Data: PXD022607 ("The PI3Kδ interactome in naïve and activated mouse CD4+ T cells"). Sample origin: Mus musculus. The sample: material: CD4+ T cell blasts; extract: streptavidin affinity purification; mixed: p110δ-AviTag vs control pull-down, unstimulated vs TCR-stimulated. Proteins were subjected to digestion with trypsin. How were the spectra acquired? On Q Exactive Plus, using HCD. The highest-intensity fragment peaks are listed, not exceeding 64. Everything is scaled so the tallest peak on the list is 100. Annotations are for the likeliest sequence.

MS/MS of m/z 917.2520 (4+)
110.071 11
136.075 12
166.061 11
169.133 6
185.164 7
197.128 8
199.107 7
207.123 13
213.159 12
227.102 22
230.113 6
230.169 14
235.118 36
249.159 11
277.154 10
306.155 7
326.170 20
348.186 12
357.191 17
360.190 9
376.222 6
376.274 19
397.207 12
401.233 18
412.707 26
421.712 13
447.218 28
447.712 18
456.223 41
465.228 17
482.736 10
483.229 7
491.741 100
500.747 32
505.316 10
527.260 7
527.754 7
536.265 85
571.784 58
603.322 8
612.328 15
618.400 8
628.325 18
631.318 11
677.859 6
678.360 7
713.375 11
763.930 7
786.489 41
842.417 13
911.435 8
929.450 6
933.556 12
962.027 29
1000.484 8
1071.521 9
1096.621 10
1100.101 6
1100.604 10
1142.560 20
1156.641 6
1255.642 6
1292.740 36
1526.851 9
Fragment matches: {"376.274": "y1 +K[TMT6plex]", "505.316": "y2 +E", "618.400": "y3 +L", "786.489": "y5 +PA", "933.556": "y6 +F", "1096.621": "y7 +Y", "1292.740": "y9 +PV", "1526.851": "y11 +PH", "763.930": "y11++", "962.027": "y15++", "1100.101": "y17++ +YL", "1156.641": "y18++ +I", "401.233": "b2 +[TMT6plex]-GN", "612.328": "b4 +PN", "713.375": "b5 +T", "842.417": "b6 +E", "929.450": "b7 +S", "1000.484": "b8 +A", "1071.521": "b9 +A", "1142.560": "b10 +A", "1255.642": "b11 +L", "911.435": "b7-H2O", "230.113": "internal-SAA", "306.155": "internal-APH", "326.170": "internal-PEV", "360.190": "internal-PVY", "376.222": "internal-VIY", "397.207": "internal-PEVA", "631.318": "internal-PEVAPH", "110.071": "immonium H", "136.075": "immonium Y", "230.169": "whole tag", "1100.604": "y17++ isotope"}
Interpretation: [TMT6plex]-GNPNTESAAALVIYLPEVAPHPVYFPALEK[TMT6plex]
Posterior probability: 99%
Modifications: a TMT 6/10/11-plex tag on the N-terminus and a TMT 6/10/11-plex tag on K30; Theoretical neutral mass: 3664.9911 Da; Error: -3.3 ppm; Intensity explained: 39%; Backbone bonds with an ion: 20 of 29; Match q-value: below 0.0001; Precursor neutral mass: 3664.979 Da; Order taken from the database: G1-N2, P3-N4, Y14-L15, P16-A19, P20-H21, P22-V23, P26-A27